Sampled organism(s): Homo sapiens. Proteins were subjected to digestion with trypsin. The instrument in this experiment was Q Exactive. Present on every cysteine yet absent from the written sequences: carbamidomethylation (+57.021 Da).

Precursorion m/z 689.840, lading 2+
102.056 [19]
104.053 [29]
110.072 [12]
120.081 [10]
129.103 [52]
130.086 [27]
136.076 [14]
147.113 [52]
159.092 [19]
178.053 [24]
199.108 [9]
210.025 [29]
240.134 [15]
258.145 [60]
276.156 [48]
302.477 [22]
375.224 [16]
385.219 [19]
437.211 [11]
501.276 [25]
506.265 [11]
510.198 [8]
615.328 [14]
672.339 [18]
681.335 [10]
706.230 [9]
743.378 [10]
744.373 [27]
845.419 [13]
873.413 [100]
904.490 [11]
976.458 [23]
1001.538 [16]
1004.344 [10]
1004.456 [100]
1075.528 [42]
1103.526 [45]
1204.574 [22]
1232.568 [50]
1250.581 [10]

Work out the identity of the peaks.
873.413 [b7], 1004.456 [b8], 258.145 [y2-H2O], 129.103 [y1-H2O], 147.113 [y1], 1232.568 [b10], 276.156 [y2], 1103.526 [b9], 1075.528 [a9], 104.053 [immonium M], 130.086 [y1-NH3], 744.373 [b6], 976.458 [y8-H2O], 1204.574 [a10], 102.056 [immonium E], 385.219 [b3], 375.224 [y3], 615.328 [b5], 845.419 [a7], 437.211 [b7 2+], 506.265 [y4]

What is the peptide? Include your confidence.
1. RLDVMEEMVEK (confident)

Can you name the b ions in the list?
b3, b5, b6, b7, b8, b9 and b10.

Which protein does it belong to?
Placenta-specific protein 9 (PLAC9, Q5JTB6), residues 48 to 58.

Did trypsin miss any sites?
Missed cleavage count: 1; located after R1.